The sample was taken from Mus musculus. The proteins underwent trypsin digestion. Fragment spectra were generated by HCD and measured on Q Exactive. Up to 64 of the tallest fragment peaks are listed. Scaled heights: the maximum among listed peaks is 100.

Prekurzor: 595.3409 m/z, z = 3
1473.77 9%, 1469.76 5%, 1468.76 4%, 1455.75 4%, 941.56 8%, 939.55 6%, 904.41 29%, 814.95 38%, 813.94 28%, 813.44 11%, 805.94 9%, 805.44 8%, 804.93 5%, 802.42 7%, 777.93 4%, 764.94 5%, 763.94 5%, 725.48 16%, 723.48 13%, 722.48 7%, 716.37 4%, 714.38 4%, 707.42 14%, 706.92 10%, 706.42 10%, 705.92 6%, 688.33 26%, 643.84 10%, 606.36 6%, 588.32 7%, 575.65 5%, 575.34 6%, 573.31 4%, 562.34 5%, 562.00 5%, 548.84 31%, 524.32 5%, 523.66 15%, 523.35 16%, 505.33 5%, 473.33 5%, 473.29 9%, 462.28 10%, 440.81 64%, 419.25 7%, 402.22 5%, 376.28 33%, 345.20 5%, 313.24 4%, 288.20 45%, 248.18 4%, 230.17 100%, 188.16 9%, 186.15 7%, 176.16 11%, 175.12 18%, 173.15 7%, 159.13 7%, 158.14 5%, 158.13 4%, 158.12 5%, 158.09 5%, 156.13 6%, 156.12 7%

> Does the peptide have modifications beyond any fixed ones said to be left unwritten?
Yes, modified as follows: a TMT 6/10/11-plex tag on the N-terminus, succinylation on K2, a TMT 6/10/11-plex tag on K6 and a TMT 6/10/11-plex tag on K8.

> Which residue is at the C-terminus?
It is lysine (K).

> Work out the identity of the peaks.
- 376.28: y1 +K(+229.16)
- 523.35: y2 +F
- 440.81: y3^2+ +K(+229.16)
- 548.84: y5^2+ +TD
- 606.36: y6^2+ +D
- 345.20: b1 +(+229.16)-D
- 573.31: b2 +K(+100.02)
- 688.33: b3 +D
- 904.41: b5 +TD
- 505.33: y2-18
- 230.17: tag ion

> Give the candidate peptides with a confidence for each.
(+229.16)-DK(+100.02)DTDK(+229.16)FK(+229.16), 0.90

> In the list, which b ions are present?
b1, b2, b3 and b5.

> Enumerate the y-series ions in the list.
y1, y2, y3, y5 and y6.

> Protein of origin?
Eukaryotic translation initiation factor 4H (Eif4h, Q9WUK2), residues 75 to 82; the same sequence is also encoded elsewhere (other genes: 1).